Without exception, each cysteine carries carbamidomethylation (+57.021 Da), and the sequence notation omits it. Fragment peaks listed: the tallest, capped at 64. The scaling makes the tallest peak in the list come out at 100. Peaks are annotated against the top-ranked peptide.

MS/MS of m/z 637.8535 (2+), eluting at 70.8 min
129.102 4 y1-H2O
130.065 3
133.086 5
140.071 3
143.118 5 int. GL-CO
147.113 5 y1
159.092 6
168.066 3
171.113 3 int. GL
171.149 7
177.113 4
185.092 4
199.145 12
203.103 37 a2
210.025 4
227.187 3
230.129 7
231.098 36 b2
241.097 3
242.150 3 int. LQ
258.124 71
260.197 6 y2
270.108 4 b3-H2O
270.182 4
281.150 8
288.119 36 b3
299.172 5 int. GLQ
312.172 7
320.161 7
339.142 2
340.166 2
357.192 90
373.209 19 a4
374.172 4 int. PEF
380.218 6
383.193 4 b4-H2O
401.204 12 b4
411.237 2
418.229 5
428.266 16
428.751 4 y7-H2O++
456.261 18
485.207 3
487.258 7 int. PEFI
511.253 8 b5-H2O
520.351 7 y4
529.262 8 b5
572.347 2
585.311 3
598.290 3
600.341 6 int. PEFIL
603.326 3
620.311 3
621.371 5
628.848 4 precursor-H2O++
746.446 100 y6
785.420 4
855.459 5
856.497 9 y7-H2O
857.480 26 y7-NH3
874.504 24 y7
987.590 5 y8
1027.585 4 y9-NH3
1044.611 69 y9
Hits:
1. TEGLQPEFILK - 0.99
Mods: none | Explained intensity: 58% | Cleavages seen: 7 of 10 | Organism: Dehalococcoides mccartyi

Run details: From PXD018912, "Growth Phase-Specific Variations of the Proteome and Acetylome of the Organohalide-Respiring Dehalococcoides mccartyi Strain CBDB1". In terms of species, the sample is from Dehalococcoides mccartyi CBDB1. Sample conditions: strain: CBDB1; material: cells; medium: carbonate-buffered synthetic medium with acetate, hydrogen and 1,2,3-trichlorobenzene. Digested with trypsin.